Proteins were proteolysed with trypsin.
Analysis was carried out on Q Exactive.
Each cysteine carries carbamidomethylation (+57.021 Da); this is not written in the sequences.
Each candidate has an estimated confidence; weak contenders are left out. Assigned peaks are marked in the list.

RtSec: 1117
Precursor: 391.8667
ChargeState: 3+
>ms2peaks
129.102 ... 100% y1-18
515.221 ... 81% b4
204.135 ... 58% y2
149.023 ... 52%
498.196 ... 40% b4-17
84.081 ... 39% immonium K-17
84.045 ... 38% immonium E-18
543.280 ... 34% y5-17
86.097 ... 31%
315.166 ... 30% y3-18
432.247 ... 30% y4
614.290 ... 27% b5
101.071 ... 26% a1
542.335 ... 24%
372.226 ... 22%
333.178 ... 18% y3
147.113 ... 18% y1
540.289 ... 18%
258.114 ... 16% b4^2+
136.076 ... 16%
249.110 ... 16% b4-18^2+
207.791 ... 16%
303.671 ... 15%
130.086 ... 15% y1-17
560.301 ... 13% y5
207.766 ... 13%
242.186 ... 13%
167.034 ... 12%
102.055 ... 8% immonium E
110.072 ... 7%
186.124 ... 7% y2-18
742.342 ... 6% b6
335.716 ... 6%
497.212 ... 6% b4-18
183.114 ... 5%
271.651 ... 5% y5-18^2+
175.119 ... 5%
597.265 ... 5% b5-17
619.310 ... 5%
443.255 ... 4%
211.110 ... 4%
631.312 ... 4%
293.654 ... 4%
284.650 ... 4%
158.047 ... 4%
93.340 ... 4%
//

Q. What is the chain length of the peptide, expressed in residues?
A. Number of residues: 10.

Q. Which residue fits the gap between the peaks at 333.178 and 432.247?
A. A difference of 99.069 is observed; it matches valine (V), residue mass 99.068.

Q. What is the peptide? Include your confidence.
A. QRDDVQVEGK [99%]

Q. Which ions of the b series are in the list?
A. b4, b5 and b6.

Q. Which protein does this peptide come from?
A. Malate synthase (VL15_22735, A0A0J5WH90, Burkholderia cepacia), residues 393 to 402; it is shared, with other genes numbering 1.